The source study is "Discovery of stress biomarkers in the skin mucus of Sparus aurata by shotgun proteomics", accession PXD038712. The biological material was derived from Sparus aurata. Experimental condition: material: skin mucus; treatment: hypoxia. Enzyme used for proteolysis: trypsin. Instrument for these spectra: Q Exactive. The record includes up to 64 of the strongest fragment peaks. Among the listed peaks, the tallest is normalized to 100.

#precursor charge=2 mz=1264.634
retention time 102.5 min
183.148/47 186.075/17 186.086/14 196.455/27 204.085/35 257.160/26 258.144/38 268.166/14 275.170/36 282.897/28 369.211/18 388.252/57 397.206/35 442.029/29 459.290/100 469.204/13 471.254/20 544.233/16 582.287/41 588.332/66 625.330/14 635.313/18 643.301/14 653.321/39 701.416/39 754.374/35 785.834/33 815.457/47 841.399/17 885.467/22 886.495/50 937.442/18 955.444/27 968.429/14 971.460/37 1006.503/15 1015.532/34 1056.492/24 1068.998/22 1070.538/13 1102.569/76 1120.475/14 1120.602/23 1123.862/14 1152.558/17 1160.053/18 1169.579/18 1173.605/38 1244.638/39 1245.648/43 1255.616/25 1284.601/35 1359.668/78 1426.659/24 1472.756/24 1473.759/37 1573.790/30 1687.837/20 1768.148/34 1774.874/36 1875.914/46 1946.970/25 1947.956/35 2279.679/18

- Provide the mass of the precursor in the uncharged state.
  Multiplying (m/z − 1.00728) by 2 gives a neutral mass of 2527.253 Da.

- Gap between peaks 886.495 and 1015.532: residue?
  They sit 129.037 apart, and that matches glutamate (E) (residue mass 129.043).

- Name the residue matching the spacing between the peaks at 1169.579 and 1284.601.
  That is a gap of 115.022, so it matches aspartate (D) (residue mass 115.027).

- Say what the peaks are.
  y2 +QK 275.170, y3 +L 388.252, y4 +A 459.290, y5 +E 588.332, y6 +L 701.416, y7 +N 815.457, y8 +A 886.495, y9 +E 1015.532, y10 +S 1102.569, y11 +A 1173.605, y12 +A 1244.638, y13 +D 1359.668, y14 +I 1472.756, y15 +T 1573.790, y16 +N 1687.837, y17 +S 1774.874, y18 +T 1875.914, y19 +A 1946.970, b3 +PIG 268.166, b4 +E 397.206, b6 +GQ 582.287, b7 +A 653.321, b8 +T 754.374, b9 +S 841.399, b10 +N 955.444, b11 +T 1056.492, b12 +I 1169.579, b13 +D 1284.601, b15 +AA 1426.659, y2-H2O 257.160, y2-NH3 258.144, b7-H2O 635.313, b10-H2O 937.442, b12-NH3 1152.558, a2 183.148, a4 369.211, a7 625.330, precursor-H2O++ 1255.616, int. GQ 186.086, y12 M+1 1245.648, y14 M+1 1473.759

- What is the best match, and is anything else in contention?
  PIGEGQATSNTIDAASEANLEALQK
ID confidence: near certain, 99%

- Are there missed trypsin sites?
  None.

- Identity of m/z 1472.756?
  Ion: y14. m/z: 1472.756. Corresponds to the last 14 residues (IDAASEANLEALQK), charge 1+.

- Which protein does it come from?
  Dual specificity mitogen-activated protein kinase kinase 2 (MAP2K2, A0A671WQD6), residues 14 to 38.

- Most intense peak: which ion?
  The signal at m/z 459.290 corresponds to y4, namely the last 4 residues (ALQK), charge 1+.